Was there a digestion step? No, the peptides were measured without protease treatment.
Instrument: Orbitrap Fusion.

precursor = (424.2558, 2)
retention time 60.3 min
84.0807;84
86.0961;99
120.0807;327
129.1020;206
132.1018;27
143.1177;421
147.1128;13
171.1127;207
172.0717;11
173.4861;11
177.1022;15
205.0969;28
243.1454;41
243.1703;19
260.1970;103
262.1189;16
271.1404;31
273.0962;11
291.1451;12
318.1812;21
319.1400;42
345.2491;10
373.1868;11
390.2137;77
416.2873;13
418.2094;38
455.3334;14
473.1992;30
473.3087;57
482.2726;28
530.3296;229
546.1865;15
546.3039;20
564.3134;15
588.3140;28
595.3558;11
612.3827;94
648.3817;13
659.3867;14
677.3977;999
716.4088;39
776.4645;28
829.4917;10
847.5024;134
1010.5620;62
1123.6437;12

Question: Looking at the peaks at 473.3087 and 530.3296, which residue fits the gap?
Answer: Measured gap 57.0209 versus residue mass 57.0215: a match to glycine (G).

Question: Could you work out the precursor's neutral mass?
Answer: Using (m/z − 1.00728) × 2, the mass is 846.497 Da.

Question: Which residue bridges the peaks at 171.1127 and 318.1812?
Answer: Taking the difference yields 147.0685, in agreement with phenylalanine (F), residue mass 147.0684.

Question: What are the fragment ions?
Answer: imm(K-NH3) (84.0807), imm(L/I) (86.0961), imm(F) (120.0807), y1 (132.1018), a2 (143.1177), b2 (171.1127), internal GGG (172.0717), internal FG-CO (177.1022), internal FG (205.0969), y2-NH3 (243.1703), y2 (260.1970), internal FGG (262.1189), internal GGGV (271.1404), b3 (318.1812), internal FGGG (319.1400), y4 (416.2873), y5 (473.3087), y6 (530.3296), b7 (588.3140), y7 (677.3977), b8 (716.4088), y8 (776.4645), parent (847.5024)

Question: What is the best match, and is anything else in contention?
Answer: AVFGGGVKL (secure)

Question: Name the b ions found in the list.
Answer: b2, b3, b7 and b8.